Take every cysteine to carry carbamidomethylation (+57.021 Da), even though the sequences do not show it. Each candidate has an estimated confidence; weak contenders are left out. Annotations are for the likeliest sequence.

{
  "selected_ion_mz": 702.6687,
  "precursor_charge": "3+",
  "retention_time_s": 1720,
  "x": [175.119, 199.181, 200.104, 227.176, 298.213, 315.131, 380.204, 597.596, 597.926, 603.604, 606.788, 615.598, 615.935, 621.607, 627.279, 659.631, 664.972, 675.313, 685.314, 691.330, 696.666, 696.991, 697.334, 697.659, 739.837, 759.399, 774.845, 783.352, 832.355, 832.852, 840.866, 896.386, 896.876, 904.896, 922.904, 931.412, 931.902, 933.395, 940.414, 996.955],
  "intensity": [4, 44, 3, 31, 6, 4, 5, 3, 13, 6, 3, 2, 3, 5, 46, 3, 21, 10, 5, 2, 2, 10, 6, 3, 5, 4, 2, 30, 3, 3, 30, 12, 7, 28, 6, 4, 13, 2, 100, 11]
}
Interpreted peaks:
175.119 → y1
759.399 → y5
380.204 → y5²⁺
606.788 → y9²⁺
675.313 → y10²⁺
739.837 → y11²⁺
783.352 → y12²⁺
840.866 → y13²⁺
904.896 → y14²⁺
603.604 → y14³⁺
940.414 → y15²⁺
627.279 → y15³⁺
996.955 → y16²⁺
664.972 → y16³⁺
227.176 → b2
298.213 → b3
774.845 → y12-NH3²⁺
832.355 → y13-NH3²⁺
896.386 → y14-NH3²⁺
931.412 → y15-H2O²⁺
931.902 → y15-NH3²⁺
199.181 → a2
696.666 → precursor-H2O³⁺
696.991 → precursor-NH3³⁺
200.104 → int AQ
315.131 → int AQD
832.852 → y13-NH3²⁺ isotope
Top hit: LLAQDSEHNHSDRNWQR 99%
Theoretical neutral mass: 2104.9787 Da; Share of listed intensity explained: 88%; Backbone bonds with an ion: 10 of 16; From protein: Voltage-dependent L-type calcium channel subunit beta-3 (CACNB3, P54284); Organism: Homo sapiens; Observed mass: 2104.984 Da

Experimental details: Sampled organism(s): Homo sapiens. Protease used: trypsin. Precursors were fragmented using HCD.